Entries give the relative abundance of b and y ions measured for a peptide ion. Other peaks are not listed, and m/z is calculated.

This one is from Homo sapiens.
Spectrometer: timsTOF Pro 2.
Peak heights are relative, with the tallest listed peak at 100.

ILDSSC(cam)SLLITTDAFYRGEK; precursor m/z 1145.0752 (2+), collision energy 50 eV
489.2780 100 y4
652.3413 19 y5
870.4468 72 y7
876.4131 70 b8
989.4972 74 b9
1086.5215 40 y9
1102.5813 39 b10
1187.5691 86 y10
1300.6532 89 y11
1413.7373 30 y12
1526.8213 19 y13

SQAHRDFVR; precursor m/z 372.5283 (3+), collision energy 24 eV
274.1874 59 y2
287.1350 13 b3
346.6956 53 y5^2
415.2250 35 y6^2
421.2558 47 y3
450.7436 100 y7^2
514.7728 14 y8^2
536.2827 75 y4

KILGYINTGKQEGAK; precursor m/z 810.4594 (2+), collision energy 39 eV
242.1863 87 b2
275.1714 33 y3
404.2140 90 y4
412.2918 46 b4
575.3552 16 b5
660.3675 34 y6
688.4392 18 b6
717.3890 100 y7
802.4822 23 b7
932.4796 18 y9
1045.5636 89 y10
1345.7474 34 b12
1378.7325 33 y13
1473.8060 59 b14

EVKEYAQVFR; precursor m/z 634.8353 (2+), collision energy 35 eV
357.2133 48 b3
486.2558 69 b4
549.3143 70 y4
620.3515 76 y5
783.4148 82 y6
912.4574 100 y7
1040.5524 18 y8

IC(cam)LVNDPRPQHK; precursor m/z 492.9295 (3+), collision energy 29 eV
255.1452 100 y4^2
274.1220 55 b2
381.7221 36 y6^2
387.2061 98 b3
412.2303 32 y3
486.2745 44 b4
496.2570 85 y8^2
509.2831 63 y4
545.7913 28 y9^2
602.3333 37 y10^2
665.3842 26 y5
682.3486 36 y11^2
762.4370 97 y6
991.5068 11 y8
1090.5752 11 y9

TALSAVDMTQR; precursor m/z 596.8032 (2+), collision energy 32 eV
373.2082 42 b4
404.2252 42 y3
535.2657 58 y4
650.2927 51 y5
749.3610 98 y6
820.3982 64 y7
907.4302 62 y8
1020.5143 100 y9

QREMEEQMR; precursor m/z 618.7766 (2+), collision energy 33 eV
285.1670 74 b2
306.1594 28 y2
414.2096 15 b3
434.2180 22 y3
545.2501 41 b4
563.2606 100 y4
674.2927 93 b5
692.3032 48 y5
803.3352 28 b6
823.3437 63 y6
931.3938 39 b7
952.3863 22 y7
1062.4343 30 b8

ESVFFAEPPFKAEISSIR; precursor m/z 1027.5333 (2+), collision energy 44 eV
316.1503 100 b3
463.2187 88 b4
575.3511 47 y5
610.2871 45 b5
775.4308 22 y7
1244.6997 55 y11
1373.7423 43 y12

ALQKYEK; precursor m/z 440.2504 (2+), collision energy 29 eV
276.1554 52 y2
439.2187 90 y3
567.3137 100 y4
604.3453 38 b5
695.3723 66 y5
808.4564 10 y6

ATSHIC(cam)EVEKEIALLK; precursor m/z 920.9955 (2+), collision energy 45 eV
260.1969 56 y2
373.2809 50 y3
397.1830 23 b4
444.3181 29 y4
510.2671 66 b5
557.4021 35 y5
670.2977 29 b6
686.4447 68 y6
799.3403 53 b7
814.5397 10 y7
898.4088 48 b8
943.5823 100 y8
1027.4513 21 b9
1042.6506 50 y9
1155.5463 10 b10
1171.6932 12 y10
1284.5889 12 b11
1331.7239 21 y11
1397.6730 42 b12
1444.8080 25 y12
1468.7101 13 b13
1581.7941 25 b14
1694.8782 10 b15

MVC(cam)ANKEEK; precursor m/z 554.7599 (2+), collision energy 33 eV
405.1980 32 y3
533.2930 81 y4
647.3359 100 y5
704.3218 22 b6
718.3730 75 y6
878.4036 78 y7
977.4720 81 y8

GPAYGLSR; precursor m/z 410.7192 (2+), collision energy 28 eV
226.1186 9 b3
262.1510 9 y2
375.2350 10 y3
389.1819 6 b4
432.2565 100 y4
446.2034 6 b5
595.3198 94 y5
666.3569 77 y6
763.4097 5 y7